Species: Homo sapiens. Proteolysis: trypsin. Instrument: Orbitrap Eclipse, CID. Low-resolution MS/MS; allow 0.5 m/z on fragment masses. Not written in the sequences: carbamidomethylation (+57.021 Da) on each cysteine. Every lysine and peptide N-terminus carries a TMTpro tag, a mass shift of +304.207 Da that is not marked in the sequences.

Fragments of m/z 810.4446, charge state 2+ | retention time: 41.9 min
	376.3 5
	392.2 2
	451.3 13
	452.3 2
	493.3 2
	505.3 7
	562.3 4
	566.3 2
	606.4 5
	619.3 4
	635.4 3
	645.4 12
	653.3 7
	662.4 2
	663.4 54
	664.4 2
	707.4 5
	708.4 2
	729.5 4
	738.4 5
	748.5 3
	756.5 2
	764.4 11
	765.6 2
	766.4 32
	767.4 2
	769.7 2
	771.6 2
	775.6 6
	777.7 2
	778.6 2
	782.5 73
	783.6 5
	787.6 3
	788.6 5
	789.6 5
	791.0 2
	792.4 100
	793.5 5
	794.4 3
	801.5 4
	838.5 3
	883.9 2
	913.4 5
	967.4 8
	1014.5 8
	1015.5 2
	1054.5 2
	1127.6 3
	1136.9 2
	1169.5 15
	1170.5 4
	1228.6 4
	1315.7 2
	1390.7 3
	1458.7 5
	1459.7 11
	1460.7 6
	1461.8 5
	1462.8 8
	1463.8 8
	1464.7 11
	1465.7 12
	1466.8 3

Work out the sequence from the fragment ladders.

The precursor appears at m/z 810.4446 with charge 2+; its neutral mass is 1618.875 Da.

y ladder from the C-terminus, baseline water + proton = 19.018:
y1 451.3: +432.3 = K(+304.21)
y2 566.3: +115.0 = D
y3 653.3: +87.0 = S
y4 782.5: +129.2 = E
y5 913.4: +130.9 = M
y6 1014.5: +101.1 = T
y7 1127.6: +113.1 = L/I
y8 1228.6: +101.0 = T
Gap between the last y ion and the whole peptide (MH+): 391.3 = S with the terminal +304.21

For the b series, read from the N-terminus and start from a proton (1.007):
b1 392.2: +391.2 = S with the terminal +304.21
b2 493.3: +101.1 = T
b3 606.4: +113.1 = L/I
b4 707.4: +101.0 = T
b5 838.5: +131.1 = M
b6 967.4: +128.9 = E
b7 1054.5: +87.1 = S
b8 1169.5: +115.0 = D
Step from the final b ion to the whole peptide (MH+ - H2O): 432.4 = K(+304.21)

The matched peptide is STLTMESDK, calculated mass 1618.873 Da. Note that the steps do not separate L from I.

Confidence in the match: 99%
Matched peaks:
b1 392.2
y1 451.3
y1+i 452.3
b2 493.3
y2 566.3
b3 606.4
y3-H2O 635.4
y3 653.3
b4 707.4
b4+i 708.4
y4-H2O 764.4
y4 782.5
y4+i 783.6
precursor-H2O²⁺ 801.5
b5 838.5
y5 913.4
b6 967.4
y6 1014.5
y6+i 1015.5
b7 1054.5
y7 1127.6
b8 1169.5
b8+i 1170.5
y8 1228.6